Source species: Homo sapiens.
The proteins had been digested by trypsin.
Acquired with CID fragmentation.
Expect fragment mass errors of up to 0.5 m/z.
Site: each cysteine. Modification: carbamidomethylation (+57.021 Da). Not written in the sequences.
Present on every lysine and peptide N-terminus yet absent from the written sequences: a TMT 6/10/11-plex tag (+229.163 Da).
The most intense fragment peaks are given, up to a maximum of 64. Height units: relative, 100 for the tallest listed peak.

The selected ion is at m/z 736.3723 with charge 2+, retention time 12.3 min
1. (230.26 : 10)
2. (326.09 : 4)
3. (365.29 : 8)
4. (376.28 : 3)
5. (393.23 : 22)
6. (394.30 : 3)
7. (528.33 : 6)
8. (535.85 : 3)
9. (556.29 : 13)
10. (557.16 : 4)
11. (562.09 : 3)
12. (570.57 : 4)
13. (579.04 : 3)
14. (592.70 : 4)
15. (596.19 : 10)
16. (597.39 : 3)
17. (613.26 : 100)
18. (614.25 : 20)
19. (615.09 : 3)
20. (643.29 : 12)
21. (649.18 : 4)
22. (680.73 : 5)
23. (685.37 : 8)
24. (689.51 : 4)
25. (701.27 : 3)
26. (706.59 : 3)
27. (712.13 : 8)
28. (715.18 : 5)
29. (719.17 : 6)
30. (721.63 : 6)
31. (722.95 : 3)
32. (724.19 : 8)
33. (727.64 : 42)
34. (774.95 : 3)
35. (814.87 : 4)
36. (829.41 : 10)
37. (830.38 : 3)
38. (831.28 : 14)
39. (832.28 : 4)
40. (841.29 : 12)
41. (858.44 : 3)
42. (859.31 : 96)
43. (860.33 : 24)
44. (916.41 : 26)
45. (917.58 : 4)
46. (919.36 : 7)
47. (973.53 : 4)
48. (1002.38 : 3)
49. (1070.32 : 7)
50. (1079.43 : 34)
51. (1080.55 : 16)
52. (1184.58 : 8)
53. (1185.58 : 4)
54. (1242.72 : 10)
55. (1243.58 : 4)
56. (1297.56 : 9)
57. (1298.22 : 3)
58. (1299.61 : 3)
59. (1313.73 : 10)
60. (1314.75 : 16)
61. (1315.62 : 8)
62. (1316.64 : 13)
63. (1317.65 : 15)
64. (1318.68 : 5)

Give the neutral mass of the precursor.
The calculation (m/z − 1.00728) × 2 returns 1470.730 Da.

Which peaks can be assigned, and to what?
a1: 365.29
b1: 393.23
b1 isotope: 394.30
a2: 528.33
b2: 556.29
b2 isotope: 557.16
y5-NH3: 596.19
y5: 613.26
y5 isotope: 614.25
b3: 643.29
parent-H2O 2+: 727.64
y7: 829.41
y7 isotope: 830.38
b5-H2O: 841.29
b5: 859.31
b5 isotope: 860.33
y8: 916.41
y8 isotope: 917.58
y9: 1079.43
y9 isotope: 1080.55
b8: 1184.58
b8 isotope: 1185.58
b9: 1297.56

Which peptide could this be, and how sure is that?
YYSSEPNNLR - 99%

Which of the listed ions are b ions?
b1, b2, b3, b5, b8 and b9.